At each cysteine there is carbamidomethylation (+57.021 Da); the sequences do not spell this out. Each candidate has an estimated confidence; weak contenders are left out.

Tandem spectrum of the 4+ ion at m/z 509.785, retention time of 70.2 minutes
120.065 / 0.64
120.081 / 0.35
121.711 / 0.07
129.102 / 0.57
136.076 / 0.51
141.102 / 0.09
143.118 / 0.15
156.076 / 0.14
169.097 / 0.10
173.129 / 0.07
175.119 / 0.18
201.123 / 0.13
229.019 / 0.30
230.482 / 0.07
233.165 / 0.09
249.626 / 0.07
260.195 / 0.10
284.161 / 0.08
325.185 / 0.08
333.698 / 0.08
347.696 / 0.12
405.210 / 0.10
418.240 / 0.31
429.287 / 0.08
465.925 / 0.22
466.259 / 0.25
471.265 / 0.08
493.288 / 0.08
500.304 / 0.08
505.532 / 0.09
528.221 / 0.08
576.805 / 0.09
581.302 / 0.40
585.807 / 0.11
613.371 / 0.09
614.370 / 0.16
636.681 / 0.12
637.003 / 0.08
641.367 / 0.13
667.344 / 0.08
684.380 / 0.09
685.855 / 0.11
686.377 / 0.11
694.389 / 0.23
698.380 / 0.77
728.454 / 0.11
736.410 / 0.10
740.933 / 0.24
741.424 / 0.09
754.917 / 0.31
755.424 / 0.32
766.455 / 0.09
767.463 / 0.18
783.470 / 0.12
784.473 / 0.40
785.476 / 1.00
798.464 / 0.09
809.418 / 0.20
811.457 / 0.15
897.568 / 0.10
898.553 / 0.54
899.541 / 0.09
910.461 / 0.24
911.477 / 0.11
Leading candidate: KSTLVHSLFLTDLYKDR
Probability: 99%
Formula: C93H150N24O27; Theoretical neutral mass: 2035.1102 Da; Share of listed intensity explained: 28%; Bond coverage: 9 of 16; Protein: Septin-5 (SEPTIN5, Q99719); Position in protein: 57-73; Protein's organism: Homo sapiens; Stretches of unproven order: S2-H6, S7-L8, F9-L10, K15-D16
Fragment annotation: 120.08 is immonium F; 136.08 is immonium Y; 175.12 is y1; 325.19 is b6-NH3^2; 333.70 is b6^2; 347.70 is y5^2; 405.21 is y6^2; 418.24 is y3; 505.53 is precursor-NH3^4; 576.81 is y9-H2O^2; 581.30 is y4; 585.81 is y9^2; 614.37 is b11^2; 636.68 is y16^3; 694.39 is y5; 736.41 is b7-NH3; 809.42 is y6; 910.46 is y7

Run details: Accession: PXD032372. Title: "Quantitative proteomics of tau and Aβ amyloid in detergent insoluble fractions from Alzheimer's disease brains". The sample under study is from Homo sapiens. Conditions of this sample: material: frontal cortex; clinical group: Alzheimer's disease. Cleaved with Lys-N. Instrument: Orbitrap Eclipse (fragmentation by HCD).